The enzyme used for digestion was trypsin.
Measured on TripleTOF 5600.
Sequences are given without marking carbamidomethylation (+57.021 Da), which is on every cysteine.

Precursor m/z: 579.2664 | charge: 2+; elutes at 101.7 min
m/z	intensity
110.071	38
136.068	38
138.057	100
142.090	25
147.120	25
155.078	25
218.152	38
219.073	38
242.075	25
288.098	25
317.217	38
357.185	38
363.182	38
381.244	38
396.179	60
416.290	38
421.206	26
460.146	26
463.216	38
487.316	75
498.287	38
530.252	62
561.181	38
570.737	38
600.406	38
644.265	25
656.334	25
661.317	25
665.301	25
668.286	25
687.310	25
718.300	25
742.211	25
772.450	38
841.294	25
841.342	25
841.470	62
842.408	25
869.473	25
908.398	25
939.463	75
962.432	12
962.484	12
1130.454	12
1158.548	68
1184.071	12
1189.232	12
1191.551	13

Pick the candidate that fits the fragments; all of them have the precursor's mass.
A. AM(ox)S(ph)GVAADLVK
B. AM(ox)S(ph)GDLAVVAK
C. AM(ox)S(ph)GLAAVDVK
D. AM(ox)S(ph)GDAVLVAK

Selected: B, AM(ox)S(ph)GDLAVVAK.

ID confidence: firm
What each peak is:
  218.152 y2
  288.098 b3-98
  317.217 y3
  416.290 y4
  460.146 b5-98
  487.316 y5
  600.406 y6
  644.265 b7-98
  772.450 y8
  841.470 y9-98
  842.408 b9-98
  939.463 y9